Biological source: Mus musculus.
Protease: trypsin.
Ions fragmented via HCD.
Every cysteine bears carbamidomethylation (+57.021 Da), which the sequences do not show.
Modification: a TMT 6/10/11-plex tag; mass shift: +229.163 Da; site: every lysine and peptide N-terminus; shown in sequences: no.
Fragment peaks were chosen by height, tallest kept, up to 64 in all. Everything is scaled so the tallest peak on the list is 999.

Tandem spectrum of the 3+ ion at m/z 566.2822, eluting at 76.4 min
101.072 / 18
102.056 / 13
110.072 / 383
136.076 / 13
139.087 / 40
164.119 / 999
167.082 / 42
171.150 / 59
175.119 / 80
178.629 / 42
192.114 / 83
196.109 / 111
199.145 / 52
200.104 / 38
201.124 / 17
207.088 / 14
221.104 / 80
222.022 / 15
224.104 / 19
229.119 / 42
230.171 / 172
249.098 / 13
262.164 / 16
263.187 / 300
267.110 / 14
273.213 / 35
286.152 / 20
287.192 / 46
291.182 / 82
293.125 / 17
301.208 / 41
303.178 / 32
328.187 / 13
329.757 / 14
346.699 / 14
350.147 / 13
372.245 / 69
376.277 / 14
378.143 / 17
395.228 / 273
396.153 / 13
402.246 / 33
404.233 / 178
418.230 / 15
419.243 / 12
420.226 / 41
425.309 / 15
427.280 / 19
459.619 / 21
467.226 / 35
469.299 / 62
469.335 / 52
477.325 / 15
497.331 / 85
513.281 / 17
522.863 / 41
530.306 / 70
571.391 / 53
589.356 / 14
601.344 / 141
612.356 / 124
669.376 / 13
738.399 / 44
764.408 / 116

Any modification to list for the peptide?
Yes. Modification(s): phosphorylation on S6.

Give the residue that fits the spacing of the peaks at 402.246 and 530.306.
They sit 128.060 apart, and that matches glutamine (Q) (residue mass 128.059).

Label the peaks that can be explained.
230.17 tag ion | 601.34 y5 | 612.36 b4 | 764.41 y6 | 497.33 b3 | 175.12 y1 | 530.31 y4 | 469.34 a3 | 287.19 b1 | 738.40 b6-H3PO4 | 402.25 y3 | 303.18 y2 | 286.15 y2-NH3 | 101.07 imm. Q | 513.28 y4-NH3 | 136.08 imm. Y | 669.38 b5

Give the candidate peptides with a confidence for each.
  GPLDGS[Phospho]PYAQVQR [confident, 99%]

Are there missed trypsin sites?
No.

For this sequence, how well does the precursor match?
Referenced to the computed m/z of 566.2801, the error is +3.7 ppm.